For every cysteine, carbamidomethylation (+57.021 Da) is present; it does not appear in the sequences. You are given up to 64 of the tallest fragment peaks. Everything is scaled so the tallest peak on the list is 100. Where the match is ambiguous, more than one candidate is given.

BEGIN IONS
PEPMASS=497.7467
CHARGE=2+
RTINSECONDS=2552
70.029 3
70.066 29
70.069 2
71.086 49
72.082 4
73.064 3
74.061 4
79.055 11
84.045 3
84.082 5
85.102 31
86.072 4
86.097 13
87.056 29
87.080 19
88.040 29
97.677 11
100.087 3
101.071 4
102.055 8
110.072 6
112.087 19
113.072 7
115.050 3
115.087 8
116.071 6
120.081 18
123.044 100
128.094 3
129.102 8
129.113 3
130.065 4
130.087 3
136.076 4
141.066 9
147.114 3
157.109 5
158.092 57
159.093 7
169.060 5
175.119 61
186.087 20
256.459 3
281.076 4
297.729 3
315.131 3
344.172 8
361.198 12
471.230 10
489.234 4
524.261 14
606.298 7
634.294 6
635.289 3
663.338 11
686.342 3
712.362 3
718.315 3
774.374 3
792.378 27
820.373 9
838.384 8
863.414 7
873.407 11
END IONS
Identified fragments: 175.119 is y1, 158.092 is a2, 87.056 is a1, 792.378 is y5-NH3, 186.087 is b2, 112.087 is R-NH3 immonium, 524.261 is y3, 361.198 is y2, 663.338 is y4-NH3, 471.230 is b4, 820.373 is b6, 344.172 is y2-NH3, 102.055 is E immonium, 159.093 is W immonium, 863.414 is y6-NH3, 606.298 is a5, 634.294 is b5, 157.109 is y1-H2O, 169.060 is b2-NH3, 489.234 is p-NH3^2, 136.076 is Y immonium, 84.045 is E-H2O immonium, 315.131 is b3, 635.289 is ERYW internal, 129.113 is R immonium
Proposed sequence: NAERYWR (confident)
Precursor error: +0.8 ppm
Explained intensity: 44%
Bond coverage: 5 of 6
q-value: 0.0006
From protein: Uncharacterized protein (LtaPh_1612200, A0A640KCQ4)
Precursor neutral mass: 993.479 Da

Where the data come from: The study covers Leishmania tarentolae and Trypanosoma cruzi cruzi. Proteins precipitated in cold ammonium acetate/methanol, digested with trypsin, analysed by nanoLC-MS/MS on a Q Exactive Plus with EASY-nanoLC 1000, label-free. Proteins were digested with trypsin. Peptides were fragmented with HCD.